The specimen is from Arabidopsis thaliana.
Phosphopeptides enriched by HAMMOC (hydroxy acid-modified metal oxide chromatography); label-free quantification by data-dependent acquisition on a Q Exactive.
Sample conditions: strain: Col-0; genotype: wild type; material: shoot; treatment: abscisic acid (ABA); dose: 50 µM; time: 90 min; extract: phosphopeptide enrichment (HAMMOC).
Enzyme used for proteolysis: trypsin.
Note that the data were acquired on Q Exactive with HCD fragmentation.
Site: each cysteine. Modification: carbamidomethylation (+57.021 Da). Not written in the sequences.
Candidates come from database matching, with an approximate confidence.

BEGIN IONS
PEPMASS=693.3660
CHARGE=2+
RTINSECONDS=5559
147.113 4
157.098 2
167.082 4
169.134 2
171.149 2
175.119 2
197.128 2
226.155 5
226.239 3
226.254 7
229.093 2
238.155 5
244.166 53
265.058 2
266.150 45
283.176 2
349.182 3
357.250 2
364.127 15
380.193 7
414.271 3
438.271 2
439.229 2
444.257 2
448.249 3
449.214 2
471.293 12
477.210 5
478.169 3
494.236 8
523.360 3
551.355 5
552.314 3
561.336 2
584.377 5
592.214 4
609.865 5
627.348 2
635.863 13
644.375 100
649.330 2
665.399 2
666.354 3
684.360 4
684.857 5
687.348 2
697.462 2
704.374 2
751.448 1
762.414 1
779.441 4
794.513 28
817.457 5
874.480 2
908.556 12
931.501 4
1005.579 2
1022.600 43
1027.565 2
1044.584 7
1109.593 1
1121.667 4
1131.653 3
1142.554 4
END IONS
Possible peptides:
- S[+79.9663]PVNNPLLGGIPK, high
Chemical formula: C59H101N16O20P | Matched intensity: 84% | Observed mass: 1384.717 Da | Termini: one end was not made by the enzyme | Order not fixed by the main ion series: none
Assigned peaks:
147.11,y1
244.17,y2
357.25,y3
414.27,y4
471.29,y5
584.38,y6
697.46,y7
794.51,y8
908.56,y9
1022.60,y10
1121.67,y11
561.34,y11++
609.87,y12++
265.06,b2
364.13,b3
478.17,b4
592.21,b5
1142.55,b11
226.16,y2-H2O
1005.58,y10-NH3
167.08,b2-H3PO4
266.15,b3-H3PO4
380.19,b4-H3PO4
494.24,b5-H3PO4
704.37,b7-H3PO4
817.46,b8-H3PO4
874.48,b9-H3PO4
931.50,b10-H3PO4
1044.58,b11-H3PO4
644.38,precursor-H3PO4++
684.36,precursor-H2O++
684.86,precursor-NH3++
169.13,internal-PV-CO
197.13,internal-PV
229.09,internal-NN
438.27,internal-NPLL
439.23,internal-NNPL
551.36,internal-PLLGGI